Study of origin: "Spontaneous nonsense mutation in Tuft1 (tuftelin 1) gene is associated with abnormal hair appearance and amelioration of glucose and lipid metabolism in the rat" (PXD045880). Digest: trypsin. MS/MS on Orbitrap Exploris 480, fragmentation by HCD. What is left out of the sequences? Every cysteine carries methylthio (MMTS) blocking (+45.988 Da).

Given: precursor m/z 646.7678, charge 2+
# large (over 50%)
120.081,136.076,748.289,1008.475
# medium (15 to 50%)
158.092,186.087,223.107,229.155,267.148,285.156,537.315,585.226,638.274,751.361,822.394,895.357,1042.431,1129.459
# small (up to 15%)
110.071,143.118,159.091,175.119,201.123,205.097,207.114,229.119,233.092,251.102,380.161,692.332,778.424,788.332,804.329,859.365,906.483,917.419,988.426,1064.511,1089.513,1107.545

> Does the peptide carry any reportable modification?
No.

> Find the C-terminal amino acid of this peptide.
Arginine, written R.

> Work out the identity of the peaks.
175.12 y1+ +R, 585.23 y5+, 748.29 y6+ +Y, 895.36 y7+ +F, 1042.43 y8+ +F, 1129.46 y9+ +S, 251.10 b2+ +YS, 158.09 y1-NH3+, 233.09 b2-H2O+, 380.16 b3-H2O+, 223.11 a2+, 205.10 int. GF, 120.08 imm. F, 136.08 imm. Y

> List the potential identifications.
YSFFYGCGFR (99%)
Likely also present: NAVWALSNLCR [z=2] - 186.09 b2+, 285.16 b3+, 638.27 y5+, 751.36 y6+, 822.39 y7+, 1008.48 y8+, 1107.55 y9+